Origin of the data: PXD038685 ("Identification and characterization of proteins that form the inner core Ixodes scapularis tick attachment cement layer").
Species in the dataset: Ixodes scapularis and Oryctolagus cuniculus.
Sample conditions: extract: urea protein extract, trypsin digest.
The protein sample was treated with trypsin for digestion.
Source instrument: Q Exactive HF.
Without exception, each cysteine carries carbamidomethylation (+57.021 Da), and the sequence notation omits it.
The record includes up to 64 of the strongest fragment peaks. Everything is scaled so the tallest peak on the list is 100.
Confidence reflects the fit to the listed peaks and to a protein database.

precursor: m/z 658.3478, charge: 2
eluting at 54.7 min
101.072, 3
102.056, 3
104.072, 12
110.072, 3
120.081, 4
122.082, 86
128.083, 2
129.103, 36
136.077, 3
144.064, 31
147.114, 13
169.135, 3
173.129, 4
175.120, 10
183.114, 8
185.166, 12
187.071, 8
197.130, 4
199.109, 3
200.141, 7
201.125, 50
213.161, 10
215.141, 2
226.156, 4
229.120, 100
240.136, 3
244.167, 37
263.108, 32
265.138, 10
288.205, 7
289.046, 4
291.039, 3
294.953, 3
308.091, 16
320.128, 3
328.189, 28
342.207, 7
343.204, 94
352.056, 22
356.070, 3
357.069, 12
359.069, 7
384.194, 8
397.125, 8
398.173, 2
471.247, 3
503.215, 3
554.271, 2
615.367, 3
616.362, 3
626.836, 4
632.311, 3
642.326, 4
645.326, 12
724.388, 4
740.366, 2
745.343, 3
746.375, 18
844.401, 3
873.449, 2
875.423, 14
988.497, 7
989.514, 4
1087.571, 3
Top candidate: VEVLETGTQDPK - near certain
Molecular formula: C56H94N14O22
Monoisotopic mass: 1314.6667 Da
Share of listed intensity explained: 41%
Cleavages seen: 7 of 11
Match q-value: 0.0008
Observed mass: 1314.681 Da
What each peak is: imm Q = 101.072; imm E = 102.056; y1-H2O = 129.103; y1 = 147.114; a2 = 201.125; y2-H2O = 226.156; b2 = 229.120; y2 = 244.167; b3 = 328.189; EVL internal = 342.207; EVLE internal = 471.247; y6 = 645.326; y7 = 746.375; y8 = 875.423; y9 = 988.497; y10 = 1087.571